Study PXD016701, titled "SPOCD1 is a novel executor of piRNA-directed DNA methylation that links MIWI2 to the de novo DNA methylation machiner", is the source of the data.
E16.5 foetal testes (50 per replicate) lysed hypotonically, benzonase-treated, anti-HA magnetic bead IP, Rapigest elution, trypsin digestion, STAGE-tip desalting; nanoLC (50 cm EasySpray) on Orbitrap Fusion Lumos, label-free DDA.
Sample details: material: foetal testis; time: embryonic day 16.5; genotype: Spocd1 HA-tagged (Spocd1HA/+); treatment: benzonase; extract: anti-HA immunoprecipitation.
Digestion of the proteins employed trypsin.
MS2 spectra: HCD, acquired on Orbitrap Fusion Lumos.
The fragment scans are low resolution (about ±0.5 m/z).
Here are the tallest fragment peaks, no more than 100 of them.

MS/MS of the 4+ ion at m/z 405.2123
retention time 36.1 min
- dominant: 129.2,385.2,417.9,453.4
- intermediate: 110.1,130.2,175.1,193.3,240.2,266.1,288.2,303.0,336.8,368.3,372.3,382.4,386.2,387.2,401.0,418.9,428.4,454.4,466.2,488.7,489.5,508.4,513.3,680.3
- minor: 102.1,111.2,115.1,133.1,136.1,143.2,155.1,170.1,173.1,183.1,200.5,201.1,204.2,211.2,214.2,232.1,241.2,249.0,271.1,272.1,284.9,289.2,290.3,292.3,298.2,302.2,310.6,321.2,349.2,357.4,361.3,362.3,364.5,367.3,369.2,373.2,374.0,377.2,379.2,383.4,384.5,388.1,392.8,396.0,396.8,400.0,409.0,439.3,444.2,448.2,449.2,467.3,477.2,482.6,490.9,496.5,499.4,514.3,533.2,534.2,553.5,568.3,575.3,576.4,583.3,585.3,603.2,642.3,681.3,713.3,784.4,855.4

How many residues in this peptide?
Number of residues: 14.

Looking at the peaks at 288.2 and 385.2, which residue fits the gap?
Peak-to-peak difference 97.0; matches proline (P), residue mass 97.1.

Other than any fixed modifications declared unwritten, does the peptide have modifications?
The answer is yes: carbamidomethylation on C6.

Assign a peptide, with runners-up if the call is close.
HQLSHC(+57.02)AAAEKPLR [confident]

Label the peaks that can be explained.
imm. H at 110.1 | y1 at 175.1 | y3^2+ at 193.3 | b2 at 266.1 | y2 at 288.2 | y6^2+ at 357.4 | b3-H2O at 361.3 | b3 at 379.2 | b6^2+ at 382.4 | y3 at 385.2 | y3 isotope at 386.2 | y7^2+ at 392.8 | parent-H2O^4+ at 401.0 | b7^2+ at 417.9 | y8^2+ at 428.4 | b4-H2O at 448.2 | b8^2+ at 453.4 | b4 at 466.2 | b4 isotope at 467.3 | y9^2+ at 508.4 | y4 at 513.3 | y4 isotope at 514.3 | b5-H2O at 585.3 | b5 at 603.2 | y6 at 713.3 | y7 at 784.4